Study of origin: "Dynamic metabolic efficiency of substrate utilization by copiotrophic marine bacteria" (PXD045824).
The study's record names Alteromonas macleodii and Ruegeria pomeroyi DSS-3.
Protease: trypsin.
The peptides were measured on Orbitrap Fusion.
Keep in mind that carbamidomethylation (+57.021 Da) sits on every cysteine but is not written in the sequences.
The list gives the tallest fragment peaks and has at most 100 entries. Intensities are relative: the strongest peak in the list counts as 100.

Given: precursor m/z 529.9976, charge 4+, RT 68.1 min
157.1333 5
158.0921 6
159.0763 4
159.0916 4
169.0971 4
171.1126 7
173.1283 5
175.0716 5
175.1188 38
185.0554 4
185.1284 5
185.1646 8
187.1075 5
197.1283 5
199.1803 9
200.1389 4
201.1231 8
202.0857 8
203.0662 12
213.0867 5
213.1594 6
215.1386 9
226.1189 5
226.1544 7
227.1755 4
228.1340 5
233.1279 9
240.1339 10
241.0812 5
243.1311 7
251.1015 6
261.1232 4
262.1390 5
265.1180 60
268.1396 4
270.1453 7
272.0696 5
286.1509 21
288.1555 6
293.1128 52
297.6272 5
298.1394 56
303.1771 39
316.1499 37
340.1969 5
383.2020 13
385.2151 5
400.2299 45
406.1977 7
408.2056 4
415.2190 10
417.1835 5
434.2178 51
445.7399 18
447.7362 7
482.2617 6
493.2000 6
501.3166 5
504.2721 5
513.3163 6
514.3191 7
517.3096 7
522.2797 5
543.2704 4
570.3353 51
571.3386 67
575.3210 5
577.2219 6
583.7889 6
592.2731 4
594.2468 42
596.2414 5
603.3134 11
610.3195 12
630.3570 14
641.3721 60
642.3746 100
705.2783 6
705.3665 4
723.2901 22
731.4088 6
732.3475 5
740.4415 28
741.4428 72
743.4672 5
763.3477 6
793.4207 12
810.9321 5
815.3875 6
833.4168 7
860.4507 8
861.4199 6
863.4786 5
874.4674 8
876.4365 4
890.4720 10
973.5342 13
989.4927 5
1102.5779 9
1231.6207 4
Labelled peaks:
y1 175.1188
y2 303.1771
y3 434.2178
y4 594.2468
y4²⁺ 297.6272
y5 723.2901
b2 293.1128
b3 406.1977
b9²⁺ 583.7889
y1-NH3 158.0921
y2-NH3 286.1509
y4-NH3 577.2219
y5-H2O 705.2783
a2 265.1180
internal-KPKY 517.3096
internal-PKYDV 603.3134
Top hit: YELEKPKYDVEECMQR [very strong, 99%]
Modified residues: only the fixed ones | Theoretical neutral mass: 2115.9605 Da | Explained intensity: 27% | Cleavages seen: 8 of 15 | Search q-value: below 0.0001 | Protein match: DNA-directed RNA polymerase subunit beta (rpoB, Q5LMQ5) | Protein positions: 77-92 | Protein's organism: Ruegeria pomeroyi | Neutral mass: 2115.961 Da | Residues whose order the peaks leave open: Y1-E2, E4-D9, V10-E11
Likely also present: GIPYEVGVAR (2+), giving b2 171.1126, y5 501.3166, y6 630.3570, y7 793.4207, y8 890.4720